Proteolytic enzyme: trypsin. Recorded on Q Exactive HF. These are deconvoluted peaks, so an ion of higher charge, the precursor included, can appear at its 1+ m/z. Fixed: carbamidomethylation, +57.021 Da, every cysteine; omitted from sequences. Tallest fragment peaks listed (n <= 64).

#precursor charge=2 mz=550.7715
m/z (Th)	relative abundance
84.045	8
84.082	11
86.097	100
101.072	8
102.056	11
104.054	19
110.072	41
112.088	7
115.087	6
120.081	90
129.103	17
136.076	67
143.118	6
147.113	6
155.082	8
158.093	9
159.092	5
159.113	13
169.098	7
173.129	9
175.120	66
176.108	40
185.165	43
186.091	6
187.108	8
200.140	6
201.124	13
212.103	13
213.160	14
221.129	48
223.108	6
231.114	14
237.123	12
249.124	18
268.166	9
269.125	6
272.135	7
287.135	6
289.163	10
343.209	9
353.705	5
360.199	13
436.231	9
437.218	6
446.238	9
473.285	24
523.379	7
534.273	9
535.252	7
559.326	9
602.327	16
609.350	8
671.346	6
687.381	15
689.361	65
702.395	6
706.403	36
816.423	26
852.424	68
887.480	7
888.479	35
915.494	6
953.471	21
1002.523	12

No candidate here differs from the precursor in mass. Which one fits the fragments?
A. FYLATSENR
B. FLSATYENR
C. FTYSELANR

C, which is FTYSELANR. Count the b and y ions that match: 3 for A, 3 for B and 9 for C.

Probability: 99%
Fragment matches: 86.097 = immonium L/I | 120.081 = immonium F | 852.424 = y7 | 136.076 = immonium Y | 175.120 = y1 | 689.361 = y6 | 221.129 = a2 | 473.285 = y4 | 953.471 = y8 | 249.124 = b2 | 602.327 = y5 | 231.114 = b2-H2O | 360.199 = y3 | 102.056 = immonium E | 289.163 = y2 | 158.093 = y1-NH3 | 84.045 = immonium E-H2O | 112.088 = immonium R-NH3 | 272.135 = y2-NH3 | 671.346 = y6-H2O